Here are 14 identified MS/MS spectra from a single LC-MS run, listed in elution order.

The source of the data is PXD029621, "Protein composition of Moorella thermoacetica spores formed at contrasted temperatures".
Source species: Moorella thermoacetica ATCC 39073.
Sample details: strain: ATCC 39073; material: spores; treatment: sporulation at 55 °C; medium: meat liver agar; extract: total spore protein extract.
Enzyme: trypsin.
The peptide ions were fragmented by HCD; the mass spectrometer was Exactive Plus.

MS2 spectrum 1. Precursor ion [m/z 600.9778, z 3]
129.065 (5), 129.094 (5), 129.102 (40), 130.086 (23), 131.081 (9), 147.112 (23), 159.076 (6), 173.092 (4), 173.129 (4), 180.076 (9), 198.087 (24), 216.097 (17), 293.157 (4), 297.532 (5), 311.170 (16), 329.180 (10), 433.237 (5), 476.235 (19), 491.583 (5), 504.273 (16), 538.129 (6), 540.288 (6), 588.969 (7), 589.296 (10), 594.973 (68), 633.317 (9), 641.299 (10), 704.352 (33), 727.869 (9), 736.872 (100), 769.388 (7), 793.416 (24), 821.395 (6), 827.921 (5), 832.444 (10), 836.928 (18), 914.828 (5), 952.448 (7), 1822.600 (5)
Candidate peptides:
1) QSLPSRGQDKAEAGGTAK (high, 99%)
Modifications: none
Calculated mass: 1799.9126 Da
Fragment ions: [(129.065, "internal AG"), (129.102, "y1-H2O"), (130.086, "y1-NH3"), (131.081, "internal GT-CO"), (147.112, "y1"), (159.076, "internal GT"), (173.092, "internal TA"), (198.087, "b2-H2O"), (216.097, "b2"), (311.170, "b3-H2O"), (329.180, "b3"), (433.237, "y5"), (476.235, "b9-H2O++"), (491.583, "y15+++"), (504.273, "y6"), (540.288, "b10-H2O++"), (594.973, "precursor-H2O+++"), (633.317, "y7"), (641.299, "internal PSRGQD"), (704.352, "y8"), (727.869, "y15-H2O++"), (736.872, "y15++"), (793.416, "y16++"), (832.444, "y9"), (836.928, "y17++"), (952.448, "b9-NH3")]

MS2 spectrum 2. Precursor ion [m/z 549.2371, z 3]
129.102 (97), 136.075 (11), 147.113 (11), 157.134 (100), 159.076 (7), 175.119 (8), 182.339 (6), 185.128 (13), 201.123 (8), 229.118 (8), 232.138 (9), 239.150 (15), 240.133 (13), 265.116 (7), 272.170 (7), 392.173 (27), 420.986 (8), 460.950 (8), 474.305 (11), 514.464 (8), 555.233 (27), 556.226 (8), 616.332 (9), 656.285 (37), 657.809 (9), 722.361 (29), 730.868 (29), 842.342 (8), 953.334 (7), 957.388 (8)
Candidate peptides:
1) KQPSTM(+15.99)DGETYC(+57.02)GR (high, 99%)
Modifications: oxidation on M6 and carbamidomethylation on C12
Calculated mass: 1644.6872 Da
Fragment ions: [(136.075, "Y immonium"), (175.119, "y1"), (232.138, "y2"), (239.150, "b2-H2O"), (240.133, "b2-NH3"), (392.173, "y3"), (555.233, "y4"), (656.285, "y5"), (842.342, "y7"), (957.388, "y8")]

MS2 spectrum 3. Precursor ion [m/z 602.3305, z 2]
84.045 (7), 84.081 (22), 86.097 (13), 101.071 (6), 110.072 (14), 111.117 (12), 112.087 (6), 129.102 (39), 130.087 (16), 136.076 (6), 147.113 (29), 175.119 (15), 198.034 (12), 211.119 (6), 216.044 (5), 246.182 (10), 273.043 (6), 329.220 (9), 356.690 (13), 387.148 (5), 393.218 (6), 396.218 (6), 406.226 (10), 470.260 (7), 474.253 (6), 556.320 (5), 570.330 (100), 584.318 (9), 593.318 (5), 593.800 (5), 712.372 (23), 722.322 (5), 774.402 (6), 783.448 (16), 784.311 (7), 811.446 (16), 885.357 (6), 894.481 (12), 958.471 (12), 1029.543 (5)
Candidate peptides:
1) AREAGVQVM(+15.99)VK (high, 99%)
Modifications: oxidation on M9
Calculated mass: 1202.6441 Da
Fragment ions: [(84.045, "E-H2O immonium"), (84.081, "K-NH3 immonium"), (101.071, "Q immonium"), (112.087, "R-NH3 immonium"), (129.102, "y1-H2O"), (130.087, "y1-NH3"), (147.113, "y1"), (211.119, "b2-NH3"), (246.182, "y2"), (329.220, "y3-CH4SO"), (356.690, "b7++"), (393.218, "y3"), (406.226, "b8++"), (556.320, "a6"), (570.330, "precursor-CH4SO++"), (584.318, "b6"), (593.318, "precursor-H2O++"), (712.372, "b7"), (783.448, "a8"), (811.446, "b8"), (894.481, "b9-CH4SO"), (958.471, "b9")]

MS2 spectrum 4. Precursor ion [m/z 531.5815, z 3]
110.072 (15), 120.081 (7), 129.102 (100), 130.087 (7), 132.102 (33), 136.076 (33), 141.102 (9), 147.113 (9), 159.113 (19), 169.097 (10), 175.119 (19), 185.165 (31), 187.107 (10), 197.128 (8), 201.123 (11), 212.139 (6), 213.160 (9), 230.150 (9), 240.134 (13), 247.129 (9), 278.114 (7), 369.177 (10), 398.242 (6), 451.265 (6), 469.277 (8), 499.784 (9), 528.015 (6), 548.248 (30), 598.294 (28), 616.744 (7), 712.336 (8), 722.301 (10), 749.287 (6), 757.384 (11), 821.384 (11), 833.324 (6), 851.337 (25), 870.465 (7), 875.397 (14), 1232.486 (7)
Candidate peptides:
1) KTPAAEDSSKDTDDI (fairly high, 90%)
Modifications: none
Calculated mass: 1591.7213 Da
Fragment ions: [(132.102, "y1"), (212.139, "b2-H2O"), (230.150, "b2"), (247.129, "y2"), (398.242, "b4"), (451.265, "b5-H2O"), (469.277, "b5")]

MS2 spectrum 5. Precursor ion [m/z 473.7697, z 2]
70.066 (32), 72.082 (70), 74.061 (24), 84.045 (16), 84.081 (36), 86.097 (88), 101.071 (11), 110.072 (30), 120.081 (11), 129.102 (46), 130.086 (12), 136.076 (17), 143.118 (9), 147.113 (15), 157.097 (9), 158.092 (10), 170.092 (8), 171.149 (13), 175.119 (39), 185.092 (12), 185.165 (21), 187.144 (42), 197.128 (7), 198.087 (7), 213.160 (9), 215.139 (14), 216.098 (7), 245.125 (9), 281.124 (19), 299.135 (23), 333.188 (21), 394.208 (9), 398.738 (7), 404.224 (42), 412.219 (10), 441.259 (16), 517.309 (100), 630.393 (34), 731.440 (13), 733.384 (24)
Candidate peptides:
1) GGTTILAGTR (high, 99%)
Modifications: none
Calculated mass: 945.5243 Da
Fragment ions: [(74.061, "T immonium"), (86.097, "L/I immonium"), (158.092, "y1-NH3"), (175.119, "y1"), (187.144, "internal TI-CO"), (197.128, "internal TI-H2O"), (198.087, "b3-H2O"), (215.139, "internal TI"), (216.098, "b3"), (299.135, "b4-H2O"), (333.188, "y3"), (404.224, "y4"), (412.219, "b5-H2O"), (517.309, "y5"), (630.393, "y6"), (731.440, "y7")]

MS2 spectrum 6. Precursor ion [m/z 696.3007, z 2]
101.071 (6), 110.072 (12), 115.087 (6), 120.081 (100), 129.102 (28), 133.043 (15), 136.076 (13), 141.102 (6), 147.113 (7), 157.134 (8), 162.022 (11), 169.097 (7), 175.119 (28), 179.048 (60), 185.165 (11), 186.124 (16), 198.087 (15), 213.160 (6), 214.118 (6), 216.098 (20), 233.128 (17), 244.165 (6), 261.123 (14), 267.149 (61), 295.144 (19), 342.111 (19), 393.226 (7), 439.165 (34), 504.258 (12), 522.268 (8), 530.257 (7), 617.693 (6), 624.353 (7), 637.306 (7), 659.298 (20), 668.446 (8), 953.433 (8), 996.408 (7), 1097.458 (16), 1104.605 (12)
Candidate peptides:
1) FFTGNKEEPYC(+57.02) (high, 99%)
Modifications: carbamidomethylation on C11
Calculated mass: 1390.5864 Da
Fragment ions: [(120.081, "F immonium"), (133.043, "C(cam) immonium"), (136.076, "Y immonium"), (179.048, "y1"), (233.128, "internal PY-CO"), (261.123, "internal PY"), (267.149, "a2"), (295.144, "b2"), (342.111, "y2"), (439.165, "y3"), (953.433, "b8"), (996.408, "y8"), (1097.458, "y9")]

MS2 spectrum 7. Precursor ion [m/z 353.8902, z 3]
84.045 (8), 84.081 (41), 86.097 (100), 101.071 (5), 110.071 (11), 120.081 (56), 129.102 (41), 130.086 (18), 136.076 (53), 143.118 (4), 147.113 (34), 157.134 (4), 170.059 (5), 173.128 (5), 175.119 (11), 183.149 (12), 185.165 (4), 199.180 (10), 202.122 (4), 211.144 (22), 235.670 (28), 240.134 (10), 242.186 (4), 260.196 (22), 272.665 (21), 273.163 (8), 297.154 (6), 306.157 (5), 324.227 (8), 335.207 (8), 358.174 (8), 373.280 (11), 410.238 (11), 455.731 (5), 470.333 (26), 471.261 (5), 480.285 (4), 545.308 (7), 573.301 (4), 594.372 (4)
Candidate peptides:
1) QKLGYPLLK (high, 99%)
Modifications: none
Calculated mass: 1058.6488 Da
Fragment ions: [(84.045, "Q-NH3 immonium"), (84.081, "K-NH3 immonium"), (86.097, "L/I immonium"), (101.071, "a1"), (120.081, "b2-H2O++"), (129.102, "y1-H2O"), (130.086, "y1-NH3"), (136.076, "Y immonium"), (147.113, "y1"), (183.149, "internal PL-CO"), (211.144, "internal PL"), (235.670, "y4++"), (240.134, "b2-NH3"), (242.186, "y2-H2O"), (260.196, "y2"), (324.227, "internal PLL"), (373.280, "y3"), (410.238, "b4-NH3"), (470.333, "y4"), (573.301, "b5-NH3")]

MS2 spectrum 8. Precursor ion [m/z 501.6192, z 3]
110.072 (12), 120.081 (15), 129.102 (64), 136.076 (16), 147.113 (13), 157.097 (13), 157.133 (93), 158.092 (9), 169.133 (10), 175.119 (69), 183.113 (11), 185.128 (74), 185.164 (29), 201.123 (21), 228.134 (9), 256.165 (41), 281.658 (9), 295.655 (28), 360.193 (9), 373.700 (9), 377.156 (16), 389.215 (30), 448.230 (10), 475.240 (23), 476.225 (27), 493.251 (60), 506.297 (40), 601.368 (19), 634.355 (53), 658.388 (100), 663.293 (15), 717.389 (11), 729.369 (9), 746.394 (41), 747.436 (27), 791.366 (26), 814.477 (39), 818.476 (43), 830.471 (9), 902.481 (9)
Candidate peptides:
1) QHGAVPVGVGVLVDR (high, 99%)
Modifications: none
Calculated mass: 1501.8365 Da
Fragment ions: [(110.072, "H immonium"), (129.102, "internal VG-CO"), (157.097, "internal VG"), (158.092, "y1-NH3"), (175.119, "y1"), (228.134, "internal GAV"), (295.655, "b6++"), (373.700, "b8++"), (377.156, "b4-NH3"), (389.215, "y3"), (475.240, "b5-H2O"), (476.225, "b5-NH3"), (493.251, "b5"), (601.368, "y5"), (658.388, "y6"), (729.369, "b8-NH3"), (746.394, "b8"), (814.477, "y8"), (902.481, "b10")]
Likely interfering peptide: ALALGAPYVK, 2+, precursor 501.80. Ions: y1 147.113, b2 185.128, b3 256.165, y4 506.297, y6 634.355, y7 747.436, y8 818.476

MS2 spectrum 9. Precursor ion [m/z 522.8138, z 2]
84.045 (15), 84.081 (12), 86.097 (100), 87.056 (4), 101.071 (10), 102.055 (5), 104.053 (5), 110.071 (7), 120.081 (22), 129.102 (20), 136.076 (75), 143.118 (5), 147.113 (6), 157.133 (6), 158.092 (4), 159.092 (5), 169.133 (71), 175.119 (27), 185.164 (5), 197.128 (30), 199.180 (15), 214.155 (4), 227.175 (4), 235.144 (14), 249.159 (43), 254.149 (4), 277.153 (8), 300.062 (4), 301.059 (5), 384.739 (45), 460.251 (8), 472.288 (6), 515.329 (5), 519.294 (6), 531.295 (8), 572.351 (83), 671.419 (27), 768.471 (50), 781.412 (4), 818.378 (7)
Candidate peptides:
1) LYPVGGGLLR (high, 99%)
Modifications: none
Calculated mass: 1043.6128 Da
Fragment ions: [(86.097, "L/I immonium"), (136.076, "Y immonium"), (158.092, "y1-NH3"), (169.133, "internal PV-CO"), (175.119, "y1"), (197.128, "internal PV"), (199.180, "internal LL-CO"), (227.175, "internal LL"), (249.159, "a2"), (254.149, "internal PVG"), (277.153, "b2"), (384.739, "y8++"), (515.329, "y5"), (572.351, "y6"), (671.419, "y7"), (768.471, "y8")]

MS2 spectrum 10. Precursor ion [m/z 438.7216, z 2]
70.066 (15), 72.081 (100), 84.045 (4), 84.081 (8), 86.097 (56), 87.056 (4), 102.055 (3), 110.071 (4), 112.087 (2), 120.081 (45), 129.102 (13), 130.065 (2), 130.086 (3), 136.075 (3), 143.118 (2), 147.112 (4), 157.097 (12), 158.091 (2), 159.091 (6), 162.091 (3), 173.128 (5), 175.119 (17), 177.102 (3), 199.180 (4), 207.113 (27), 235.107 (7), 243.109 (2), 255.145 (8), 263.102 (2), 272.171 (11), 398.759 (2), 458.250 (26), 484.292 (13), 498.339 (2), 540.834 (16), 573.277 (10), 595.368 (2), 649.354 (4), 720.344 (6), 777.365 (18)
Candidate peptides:
1) VGFDWPR (high, 99%)
Modifications: none
Calculated mass: 875.4290 Da
Fragment ions: [(70.066, "P immonium"), (72.081, "V immonium"), (112.087, "R-NH3 immonium"), (120.081, "F immonium"), (129.102, "a2"), (157.097, "b2"), (158.091, "y1-NH3"), (159.091, "W immonium"), (175.119, "y1"), (235.107, "internal FD-CO"), (255.145, "y2-NH3"), (263.102, "internal FD"), (272.171, "y2"), (458.250, "y3"), (573.277, "y4"), (720.344, "y5"), (777.365, "y6")]

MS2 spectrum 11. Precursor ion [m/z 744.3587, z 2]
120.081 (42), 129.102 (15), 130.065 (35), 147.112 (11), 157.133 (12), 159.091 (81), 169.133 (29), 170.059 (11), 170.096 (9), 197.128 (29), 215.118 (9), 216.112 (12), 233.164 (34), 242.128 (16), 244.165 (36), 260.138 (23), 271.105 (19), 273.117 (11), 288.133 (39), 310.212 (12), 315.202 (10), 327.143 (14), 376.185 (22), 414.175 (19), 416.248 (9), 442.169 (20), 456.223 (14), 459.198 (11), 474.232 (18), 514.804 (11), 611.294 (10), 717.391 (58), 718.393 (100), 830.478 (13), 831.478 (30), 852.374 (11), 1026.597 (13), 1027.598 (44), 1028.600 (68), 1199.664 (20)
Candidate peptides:
1) FLDFIM(+15.99)SDEVQK (fairly high, 90%)
Modifications: oxidation on M6
Calculated mass: 1486.7014 Da
Fragment ions: [(120.081, "F immonium"), (129.102, "y1-H2O"), (147.112, "y1"), (233.164, "a2"), (376.185, "b3"), (474.232, "y8-H2O++"), (852.374, "y7")]
Likely interfering peptide: WTGNPVLPGFTAPK, 2+, precursor 742.90. Ions: y2 244.165, b2 288.133, y3 315.202, y4 416.248, b4 459.198, y7 717.391, y8 830.478, y10 1026.597

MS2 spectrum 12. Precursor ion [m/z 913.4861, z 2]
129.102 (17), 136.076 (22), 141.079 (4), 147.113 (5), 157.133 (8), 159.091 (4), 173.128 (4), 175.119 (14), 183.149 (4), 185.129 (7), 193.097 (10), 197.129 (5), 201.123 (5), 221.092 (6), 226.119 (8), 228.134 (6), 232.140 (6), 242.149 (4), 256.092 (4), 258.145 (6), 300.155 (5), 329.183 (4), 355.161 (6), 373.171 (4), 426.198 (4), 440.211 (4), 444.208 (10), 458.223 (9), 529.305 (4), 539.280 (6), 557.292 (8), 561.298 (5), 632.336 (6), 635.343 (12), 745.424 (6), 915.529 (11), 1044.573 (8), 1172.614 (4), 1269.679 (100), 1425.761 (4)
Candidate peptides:
1) ALDTGVPQEGIIASLEGR (high, 99%)
Modifications: none
Calculated mass: 1824.9581 Da
Fragment ions: [(157.133, "a2"), (173.128, "internal SL-CO"), (175.119, "y1"), (185.129, "b2"), (197.129, "internal VP"), (201.123, "internal SL"), (226.119, "internal PQ"), (232.140, "y2"), (258.145, "internal TGV"), (300.155, "b3"), (355.161, "internal PQE"), (373.171, "internal DTGV"), (440.211, "b5-H2O"), (458.223, "b5"), (539.280, "b6-H2O"), (557.292, "b6"), (561.298, "y5"), (632.336, "y6"), (635.343, "y12++"), (745.424, "y7"), (915.529, "y9"), (1044.573, "y10"), (1269.679, "y12"), (1425.761, "y14")]

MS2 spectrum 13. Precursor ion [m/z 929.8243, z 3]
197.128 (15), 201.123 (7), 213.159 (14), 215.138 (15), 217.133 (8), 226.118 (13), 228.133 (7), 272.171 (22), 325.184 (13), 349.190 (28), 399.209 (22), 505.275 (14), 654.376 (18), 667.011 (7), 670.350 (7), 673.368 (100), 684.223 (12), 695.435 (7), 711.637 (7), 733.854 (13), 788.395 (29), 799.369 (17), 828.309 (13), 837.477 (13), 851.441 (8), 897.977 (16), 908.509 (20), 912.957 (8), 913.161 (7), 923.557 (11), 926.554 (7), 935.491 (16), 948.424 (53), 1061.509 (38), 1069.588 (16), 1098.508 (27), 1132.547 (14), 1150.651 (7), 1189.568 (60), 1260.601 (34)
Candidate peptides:
1) TDKPVIGSLTGPFTLAGALC(+57.02)DPAGVAMK (fairly high, 90%)
Modifications: carbamidomethylation on C20
Calculated mass: 2786.4347 Da
Fragment ions: [(197.128, "internal PV"), (201.123, "internal SL"), (213.159, "internal VI"), (215.138, "internal LT"), (226.118, "internal PAG"), (228.133, "internal AGV"), (325.184, "internal PAGV"), (349.190, "y3"), (505.275, "y5"), (654.376, "b6"), (673.368, "y7"), (788.395, "y8"), (948.424, "y9"), (1061.509, "y10"), (1069.588, "b11"), (1132.547, "y11"), (1189.568, "y12"), (1260.601, "y13")]

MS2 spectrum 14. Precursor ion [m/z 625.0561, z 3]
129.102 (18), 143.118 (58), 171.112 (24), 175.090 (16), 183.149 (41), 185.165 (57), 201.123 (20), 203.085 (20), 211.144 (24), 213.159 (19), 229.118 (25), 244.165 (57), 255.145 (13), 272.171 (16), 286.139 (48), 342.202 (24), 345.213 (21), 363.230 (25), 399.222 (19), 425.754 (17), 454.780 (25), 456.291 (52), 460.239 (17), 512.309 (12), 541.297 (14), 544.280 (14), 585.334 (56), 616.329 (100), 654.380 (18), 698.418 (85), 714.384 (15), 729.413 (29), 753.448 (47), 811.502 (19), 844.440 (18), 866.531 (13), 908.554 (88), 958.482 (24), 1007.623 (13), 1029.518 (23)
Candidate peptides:
1) LVPSIKDIVPILEALPR (high, 99%)
Modifications: none
Calculated mass: 1872.1448 Da
Fragment ions: [(183.149, "internal PI-CO"), (185.165, "a2"), (201.123, "internal SI"), (211.144, "internal PI"), (213.159, "b2"), (229.118, "internal DI"), (255.145, "y2-NH3"), (272.171, "y2"), (454.780, "y8++"), (456.291, "y4"), (541.297, "internal PSIKD"), (585.334, "y5"), (654.380, "internal PSIKDI"), (698.418, "y6"), (753.448, "b7"), (811.502, "y7"), (866.531, "b8"), (908.554, "y8"), (1007.623, "y9")]
Likely interfering peptide: AVDLLMAMANDLGVDTPK, 3+, precursor 625.32. Ions: b2 171.112, y2 244.165, b3 286.139, y3 345.213, b4 399.222, y4 460.239, b5 512.309, y6 616.329, b7 714.384, y7 729.413, y8 844.440, y9 958.482, y10 1029.518